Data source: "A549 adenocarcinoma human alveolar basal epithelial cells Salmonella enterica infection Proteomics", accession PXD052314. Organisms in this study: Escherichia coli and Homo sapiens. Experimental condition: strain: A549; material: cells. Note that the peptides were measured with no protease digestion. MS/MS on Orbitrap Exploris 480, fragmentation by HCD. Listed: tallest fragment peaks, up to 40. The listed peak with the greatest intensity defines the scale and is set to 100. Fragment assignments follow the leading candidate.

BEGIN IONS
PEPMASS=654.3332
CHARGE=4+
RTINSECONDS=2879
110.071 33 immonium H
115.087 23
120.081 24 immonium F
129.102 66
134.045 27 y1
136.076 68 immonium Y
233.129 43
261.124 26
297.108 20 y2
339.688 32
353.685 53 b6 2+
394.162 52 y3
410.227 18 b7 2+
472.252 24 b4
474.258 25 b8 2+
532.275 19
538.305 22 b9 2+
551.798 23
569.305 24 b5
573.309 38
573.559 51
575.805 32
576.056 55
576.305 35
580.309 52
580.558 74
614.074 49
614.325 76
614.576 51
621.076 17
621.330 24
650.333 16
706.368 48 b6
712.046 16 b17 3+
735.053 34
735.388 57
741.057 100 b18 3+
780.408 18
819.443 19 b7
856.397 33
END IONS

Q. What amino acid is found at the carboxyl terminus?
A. D = aspartate.

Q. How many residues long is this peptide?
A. The peptide has 21 residues.

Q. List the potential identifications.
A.
#1 ERSVPHLQKVFDRYKSYSPYD (prob. 99%)

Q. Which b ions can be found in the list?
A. b4, b5, b6, b7, b8, b9, b17 and b18.

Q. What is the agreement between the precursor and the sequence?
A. The theoretical value, m/z 654.3317, yields a relative error of +2.3 ppm.

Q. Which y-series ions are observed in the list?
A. y1, y2 and y3.